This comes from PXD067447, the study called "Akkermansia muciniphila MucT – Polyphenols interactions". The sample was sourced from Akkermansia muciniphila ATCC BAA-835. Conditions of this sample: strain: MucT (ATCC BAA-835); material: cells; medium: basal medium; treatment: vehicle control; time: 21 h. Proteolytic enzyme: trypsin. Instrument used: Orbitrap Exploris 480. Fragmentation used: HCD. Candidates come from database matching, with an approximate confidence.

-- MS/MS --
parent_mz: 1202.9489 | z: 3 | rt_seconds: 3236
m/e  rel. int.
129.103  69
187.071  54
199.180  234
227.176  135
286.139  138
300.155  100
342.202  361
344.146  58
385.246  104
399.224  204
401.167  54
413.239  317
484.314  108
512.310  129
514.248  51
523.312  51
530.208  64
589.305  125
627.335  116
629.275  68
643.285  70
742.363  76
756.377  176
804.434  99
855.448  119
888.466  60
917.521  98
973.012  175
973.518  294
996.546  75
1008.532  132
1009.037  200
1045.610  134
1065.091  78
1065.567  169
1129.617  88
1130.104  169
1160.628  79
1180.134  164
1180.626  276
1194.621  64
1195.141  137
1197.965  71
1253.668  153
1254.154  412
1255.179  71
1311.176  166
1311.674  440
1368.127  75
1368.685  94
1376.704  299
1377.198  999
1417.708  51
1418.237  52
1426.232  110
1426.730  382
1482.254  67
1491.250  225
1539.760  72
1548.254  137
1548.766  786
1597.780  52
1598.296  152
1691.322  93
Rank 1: LLDAVDEVMDFTELAGLQNQMIDKLSKGQTQR
Assignment confidence: confident
Modifications: none
Theoretical neutral mass: 3605.8069 Da
Error: +5.0 ppm
Measured neutral mass: 3605.825 Da
Assigned peaks: 199.180 = a(2)+; 227.176 = b(2)+; 286.139 = DAV internal; 300.155 = LDA internal; 342.202 = b(3)+; 344.146 = VDE internal; 385.246 = a(4)+; 399.224 = LDAV internal; 401.167 = DAVD internal; 413.239 = b(4)+; 484.314 = a(5)+; 512.310 = b(5)+; 523.312 = y(9)++; 589.305 = y(5)+; 627.335 = b(6)+; 756.377 = b(7)+; 804.434 = y(7)+; 855.448 = b(8)+; 917.521 = y(8)+; 973.012 = y(17)++; 973.518 = y(17)++ isotope; 1008.532 = y(18)++; 1009.037 = y(18)++ isotope; 1045.610 = y(9)+; 1065.091 = y(19)++; 1129.617 = y(20)++; 1160.628 = y(10)+; 1180.134 = y(21)++; 1180.626 = y(21)++ isotope; 1253.668 = y(22)++; 1311.176 = y(23)++; 1311.674 = y(23)++ isotope; 1376.704 = y(24)++; 1417.708 = y(25)-NH3++; 1426.232 = y(25)++; 1482.254 = y(26)-NH3++; 1539.760 = y(27)-NH3++; 1548.254 = y(27)++; 1597.780 = y(28)++